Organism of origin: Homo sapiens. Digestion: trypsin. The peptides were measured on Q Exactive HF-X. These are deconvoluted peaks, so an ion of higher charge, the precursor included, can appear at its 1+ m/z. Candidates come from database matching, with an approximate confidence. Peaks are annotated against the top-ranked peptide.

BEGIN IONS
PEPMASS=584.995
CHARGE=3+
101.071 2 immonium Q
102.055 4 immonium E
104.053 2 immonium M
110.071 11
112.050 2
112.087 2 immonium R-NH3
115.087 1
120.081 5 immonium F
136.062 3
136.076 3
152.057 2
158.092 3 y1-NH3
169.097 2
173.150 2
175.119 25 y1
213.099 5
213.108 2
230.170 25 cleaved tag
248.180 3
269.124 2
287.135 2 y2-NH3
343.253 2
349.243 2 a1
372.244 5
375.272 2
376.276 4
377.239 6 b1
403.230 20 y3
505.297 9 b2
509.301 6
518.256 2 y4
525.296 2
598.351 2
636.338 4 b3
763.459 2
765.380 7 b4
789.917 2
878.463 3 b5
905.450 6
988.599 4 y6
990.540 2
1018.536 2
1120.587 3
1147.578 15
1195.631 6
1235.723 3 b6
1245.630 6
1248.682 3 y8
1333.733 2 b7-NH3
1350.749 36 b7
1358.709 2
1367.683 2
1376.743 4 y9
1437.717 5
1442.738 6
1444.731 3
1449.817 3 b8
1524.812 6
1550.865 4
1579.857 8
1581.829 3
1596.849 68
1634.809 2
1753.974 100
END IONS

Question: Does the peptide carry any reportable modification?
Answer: Yes. To be listed: a TMT 6/10/11-plex tag on the N-terminus and a TMT 6/10/11-plex tag on K6.

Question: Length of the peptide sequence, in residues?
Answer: It has 10 residues.

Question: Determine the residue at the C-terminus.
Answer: Arginine, i.e. R.

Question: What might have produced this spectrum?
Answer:
1. (+229.16)-FQMELK(+229.16)DVER [99%]

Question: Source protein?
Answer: DNA repair protein RAD50 (RAD50, Q92878), residues 798 to 807.

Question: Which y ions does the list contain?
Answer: y1, y3, y4, y6, y8 and y9.

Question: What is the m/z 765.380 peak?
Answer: Ion b4 is the peak at m/z 765.380: the first 4 residues (FQME), charge 1+.